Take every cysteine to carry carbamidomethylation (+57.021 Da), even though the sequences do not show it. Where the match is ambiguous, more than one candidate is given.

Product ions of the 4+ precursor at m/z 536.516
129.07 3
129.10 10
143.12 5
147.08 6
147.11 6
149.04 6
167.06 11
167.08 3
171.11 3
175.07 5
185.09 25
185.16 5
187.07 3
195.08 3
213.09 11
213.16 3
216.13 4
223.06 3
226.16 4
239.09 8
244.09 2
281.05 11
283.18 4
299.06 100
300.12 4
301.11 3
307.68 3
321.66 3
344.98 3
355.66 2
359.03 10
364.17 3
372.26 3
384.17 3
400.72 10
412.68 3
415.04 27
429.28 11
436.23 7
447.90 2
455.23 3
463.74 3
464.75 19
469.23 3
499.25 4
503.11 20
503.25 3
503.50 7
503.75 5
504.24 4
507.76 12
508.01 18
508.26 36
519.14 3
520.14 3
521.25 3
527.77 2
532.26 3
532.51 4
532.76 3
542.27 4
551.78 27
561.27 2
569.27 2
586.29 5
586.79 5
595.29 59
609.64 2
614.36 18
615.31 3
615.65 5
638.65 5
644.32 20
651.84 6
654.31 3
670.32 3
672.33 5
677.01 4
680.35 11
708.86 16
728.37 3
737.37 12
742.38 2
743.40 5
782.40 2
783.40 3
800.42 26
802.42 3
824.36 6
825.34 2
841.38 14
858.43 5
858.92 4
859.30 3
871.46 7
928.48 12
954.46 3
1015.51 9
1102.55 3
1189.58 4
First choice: DPSKNQGGGLSSSGAGEGQGPKK - 99%
Modifications: none | Molecular formula: C86H143N29O35 | Monoisotopic mass: 2142.0301 Da | Matched intensity: 63% | Backbone bonds with an ion: 18 of 22 | Measured neutral mass: 2142.035 Da
Interpreted peaks:
129.07,GA internal
129.10,y1-H2O
143.12,GL-CO internal
147.08,SS-CO internal
147.11,y1
171.11,GL internal
175.07,SS internal
185.09,a2
187.07,GE internal
195.08,b2-H2O
213.09,b2
216.13,SK internal
226.16,PK internal
244.09,GEG internal
283.18,GPK internal
300.12,b3
307.68,y6(2+)
355.66,b7-NH3(2+)
364.17,b7(2+)
372.26,y3
384.17,b8-NH3(2+)
400.72,y8(2+)
412.68,b9-NH3(2+)
429.28,y4
436.23,y9(2+)
464.75,y10(2+)
469.23,b10-NH3(2+)
499.25,y11-H2O(2+)
507.76,y22(4+)
508.01,y22(4+) M+1
508.26,y11(2+)
521.25,b11(2+)
532.26,prec-NH3(4+)
532.51,prec-NH3(4+) M+1
532.76,prec-NH3(4+) M+2
551.78,y12(2+)
586.29,y13-H2O(2+)
586.79,y13-H2O(2+) M+1
595.29,y13(2+)
614.36,y6
615.31,y20(3+)
644.32,y21(3+)
651.84,y14(2+)
670.32,b6
680.35,y15(2+)
708.86,y16(2+)
728.37,y17-H2O(2+)
737.37,y17(2+)
743.40,y7
783.40,y8-NH3
800.42,y8
824.36,b9-NH3
841.38,b9
871.46,y9
928.48,y10
954.46,b10
1015.51,y11
1102.55,y12
1189.58,y13

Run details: The sample under study is from Homo sapiens. The protease here was trypsin. Which fragmentation method? HCD.